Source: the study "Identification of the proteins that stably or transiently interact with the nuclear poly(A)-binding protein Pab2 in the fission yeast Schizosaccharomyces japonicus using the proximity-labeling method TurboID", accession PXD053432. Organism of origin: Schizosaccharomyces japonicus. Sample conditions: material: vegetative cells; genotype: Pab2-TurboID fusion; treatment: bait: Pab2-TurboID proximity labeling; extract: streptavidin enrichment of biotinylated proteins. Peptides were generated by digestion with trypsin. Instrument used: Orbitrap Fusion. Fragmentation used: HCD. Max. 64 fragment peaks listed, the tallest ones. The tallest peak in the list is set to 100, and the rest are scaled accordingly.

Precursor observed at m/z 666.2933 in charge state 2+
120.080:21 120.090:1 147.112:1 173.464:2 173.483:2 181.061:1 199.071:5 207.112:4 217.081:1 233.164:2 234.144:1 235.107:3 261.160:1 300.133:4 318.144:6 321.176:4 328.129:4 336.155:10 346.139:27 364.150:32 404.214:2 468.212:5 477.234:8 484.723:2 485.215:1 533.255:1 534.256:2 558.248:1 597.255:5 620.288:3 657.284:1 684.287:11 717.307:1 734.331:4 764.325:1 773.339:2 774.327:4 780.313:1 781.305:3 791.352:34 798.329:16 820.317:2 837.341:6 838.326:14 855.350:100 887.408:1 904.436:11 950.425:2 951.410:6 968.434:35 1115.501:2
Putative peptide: [Acetyl]-SSFLGNSEM[Oxidation]SSK (prob. 0.99)
Modified residues: acetylation on the N-terminus and oxidation on M9; Formula: C54H86N14O23S; Precursor mass error: +0.7 ppm; Intensity explained: 92%; Cleavages seen: 10 of 11; Source protein: Poly(A) binding protein Nab2 (nab2, B6K495); Organism: Schizosaccharomyces japonicus; Precursor neutral mass: 1330.572 Da; Stretches of unproven order: S1-S2
Annotated peaks: y1 at 147.112, y2 at 234.144, y3 at 321.176, y4 at 468.212, y5 at 597.255, y6 at 684.287, y7 at 798.329, y8 at 855.350, y9 at 968.434, y9++ at 484.723, y10 at 1115.501, b2 at 217.081, b3 at 364.150, b4 at 477.234, b5 at 534.256, y4-CH4SO at 404.214, y5-CH4SO at 533.255, y6-CH4SO at 620.288, y7-CH4SO at 734.331, y7-H2O at 780.313, y7-NH3 at 781.305, y8-CH4SO at 791.352, y8-H2O at 837.341, y8-NH3 at 838.326, y9-CH4SO at 904.436, y9-H2O at 950.425, y9-NH3 at 951.410, b2-H2O at 199.071, b3-H2O at 346.139, a3 at 336.155, parent-H2O++ at 657.284, int SF-CO at 207.112, int FL-CO at 233.164, int SF at 235.107, int FL at 261.160, immonium F at 120.080